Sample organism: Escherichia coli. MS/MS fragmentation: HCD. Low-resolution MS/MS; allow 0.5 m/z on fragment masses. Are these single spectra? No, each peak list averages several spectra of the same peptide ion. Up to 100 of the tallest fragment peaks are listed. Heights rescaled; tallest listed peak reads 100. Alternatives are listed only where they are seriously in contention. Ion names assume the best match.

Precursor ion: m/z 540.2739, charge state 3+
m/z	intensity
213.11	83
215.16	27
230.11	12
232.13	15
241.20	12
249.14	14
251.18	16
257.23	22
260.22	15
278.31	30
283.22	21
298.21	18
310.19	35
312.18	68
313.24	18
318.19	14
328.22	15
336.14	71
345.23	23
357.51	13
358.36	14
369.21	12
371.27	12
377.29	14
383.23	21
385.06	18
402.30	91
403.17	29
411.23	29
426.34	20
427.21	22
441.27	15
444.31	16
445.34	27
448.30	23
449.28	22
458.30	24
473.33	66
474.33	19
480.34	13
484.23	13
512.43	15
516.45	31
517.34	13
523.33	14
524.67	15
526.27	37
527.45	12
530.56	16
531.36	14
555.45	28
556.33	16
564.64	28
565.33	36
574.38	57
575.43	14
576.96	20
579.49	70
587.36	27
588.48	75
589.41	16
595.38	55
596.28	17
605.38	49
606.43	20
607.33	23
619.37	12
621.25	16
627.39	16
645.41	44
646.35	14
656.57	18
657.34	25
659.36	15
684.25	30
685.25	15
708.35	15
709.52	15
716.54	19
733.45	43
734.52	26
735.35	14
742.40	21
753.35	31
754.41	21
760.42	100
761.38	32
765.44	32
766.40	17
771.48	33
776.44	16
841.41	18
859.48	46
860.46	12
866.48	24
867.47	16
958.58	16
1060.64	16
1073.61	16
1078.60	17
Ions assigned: 232.13 -> y2, 345.23 -> y3, 402.30 -> y4, 473.33 -> y5, 574.38 -> y6, 645.41 -> y7, 958.58 -> y10, 1073.61 -> y11, 336.14 -> b3, 523.33 -> b10^2, 215.16 -> y2-NH3, 328.22 -> y3-NH3, 627.39 -> y7-H2O, 318.19 -> b3-H2O, 742.40 -> b7-H2O or y8-H2O, 760.42 -> y8 or b7, 859.48 -> y9 or b8, 403.17 -> y4+i, 474.33 -> y5+i, 575.43 -> y6+i, 646.35 -> y7+i
ID: GDYLPDVVDATAGLGR
ID confidence: firm, 99%
Molecular formula: C70H111N19O25
Calculated mass: 1617.7999 Da
Intensity explained: 28%
Bonds covered: 9 of 15
Protein: Ribosomal RNA small subunit methyltransferase J (rsmJ, P68567)
Residues whose order the peaks leave open: G1-Y3, L4-P5, V7-D9, G15-R16